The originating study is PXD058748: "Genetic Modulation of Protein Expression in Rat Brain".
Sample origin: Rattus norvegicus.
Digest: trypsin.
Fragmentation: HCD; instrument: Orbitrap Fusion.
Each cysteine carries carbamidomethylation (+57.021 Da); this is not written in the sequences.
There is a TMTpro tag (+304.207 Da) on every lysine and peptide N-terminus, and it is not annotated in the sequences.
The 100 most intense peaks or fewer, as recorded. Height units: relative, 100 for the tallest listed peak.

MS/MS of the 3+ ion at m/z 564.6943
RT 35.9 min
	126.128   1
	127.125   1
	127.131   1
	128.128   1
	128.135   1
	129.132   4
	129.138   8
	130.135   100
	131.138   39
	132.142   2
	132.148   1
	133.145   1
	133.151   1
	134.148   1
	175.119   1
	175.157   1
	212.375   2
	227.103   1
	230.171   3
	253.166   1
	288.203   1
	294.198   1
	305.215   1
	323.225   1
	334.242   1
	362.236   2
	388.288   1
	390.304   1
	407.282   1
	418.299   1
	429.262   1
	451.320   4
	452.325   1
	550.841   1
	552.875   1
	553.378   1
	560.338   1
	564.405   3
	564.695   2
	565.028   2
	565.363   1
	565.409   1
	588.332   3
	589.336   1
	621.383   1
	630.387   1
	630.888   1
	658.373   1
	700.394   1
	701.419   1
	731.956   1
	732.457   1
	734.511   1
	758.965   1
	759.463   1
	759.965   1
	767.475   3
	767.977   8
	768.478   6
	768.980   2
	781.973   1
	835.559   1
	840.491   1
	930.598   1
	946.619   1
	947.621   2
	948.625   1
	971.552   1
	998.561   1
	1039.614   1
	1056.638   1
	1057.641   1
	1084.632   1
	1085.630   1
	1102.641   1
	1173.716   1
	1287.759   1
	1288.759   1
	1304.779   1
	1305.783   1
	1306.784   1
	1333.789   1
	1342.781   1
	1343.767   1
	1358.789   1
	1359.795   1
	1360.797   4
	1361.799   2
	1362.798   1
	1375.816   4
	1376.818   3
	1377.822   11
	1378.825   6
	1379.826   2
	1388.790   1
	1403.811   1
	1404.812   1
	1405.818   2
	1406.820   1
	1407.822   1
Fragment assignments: 451.320 y1 | 734.511 y4 | 835.559 y5 | 552.875 y7^2+ | 362.236 b1 | 588.332 b3 | 701.419 b4 | 429.262 b5^2+ | 621.383 b9^2+ | 840.491 b5-NH3 | 998.561 b7-NH3 | 334.242 a1 | 560.338 a3 | 564.695 p^3+ | 305.215 tag ion | 126.128 reporter | 127.125 reporter | 127.131 reporter | 128.128 reporter | 128.135 reporter | 129.132 reporter | 129.138 reporter | 130.135 reporter | 131.138 reporter | 132.142 reporter | 132.148 reporter | 133.145 reporter | 133.151 reporter | 134.148 reporter | 452.325 y1 isotope | 553.378 y7^2+ isotope | 565.028 p^3+ isotope | 565.363 p^3+ 2nd isotope | 589.336 b3 isotope
Putative peptide: GPEIRTGLIK
Confidence: 0.99
Alternatives: none
PTMs: only the fixed ones | Mass error: +1.2 ppm | Matched intensity: 67% | Cleavages seen: 6 of 9 | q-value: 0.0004 | Order not fixed by the main ion series: P2-E3, G7-I9